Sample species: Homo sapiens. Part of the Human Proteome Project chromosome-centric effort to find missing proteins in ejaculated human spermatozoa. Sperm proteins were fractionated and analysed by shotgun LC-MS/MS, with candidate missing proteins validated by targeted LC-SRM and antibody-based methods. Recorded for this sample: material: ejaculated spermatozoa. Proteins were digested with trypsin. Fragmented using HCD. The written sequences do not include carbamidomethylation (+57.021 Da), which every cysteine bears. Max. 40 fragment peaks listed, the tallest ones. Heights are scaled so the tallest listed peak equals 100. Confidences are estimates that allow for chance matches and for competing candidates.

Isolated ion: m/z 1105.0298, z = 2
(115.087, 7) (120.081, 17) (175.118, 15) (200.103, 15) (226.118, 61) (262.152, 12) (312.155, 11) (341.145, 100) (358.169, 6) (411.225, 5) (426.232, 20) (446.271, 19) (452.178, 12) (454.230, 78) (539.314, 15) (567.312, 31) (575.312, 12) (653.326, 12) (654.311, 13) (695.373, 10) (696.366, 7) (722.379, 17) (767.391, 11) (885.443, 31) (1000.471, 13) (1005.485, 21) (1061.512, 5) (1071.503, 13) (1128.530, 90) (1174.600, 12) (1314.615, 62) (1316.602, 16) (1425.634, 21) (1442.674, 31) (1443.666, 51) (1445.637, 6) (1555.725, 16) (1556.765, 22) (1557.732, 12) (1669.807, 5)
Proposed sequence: AQPQ[Deamidated]DLIQWGADYFEALSR (confidence 95%)
Modifications: deamidation on Q4
Chemical formula: C100H145N25O32
Backbone bonds with an ion: 13 of 18
Protein's organism: Homo sapiens
Observed mass: 2208.045 Da
Order taken from the database: A1-Q2, P3-L6, A16-L17
Fragment ions: 1128.530: y(10), 1314.615: y(11), 226.118: int(QP), 1443.666: y(12) M+1, 885.443: y(7), 1442.674: y(12), 1425.634: y(12)-NH3, 1005.485: y(17)++, 446.271: y(4), 722.379: y(6), 120.081: immonium F, 1555.725: y(13), 175.118: y(1), 200.103: b(2), 654.311: b(6), 1071.503: y(9), 1000.471: y(8), 262.152: y(2), 575.312: y(5), 767.391: b(7)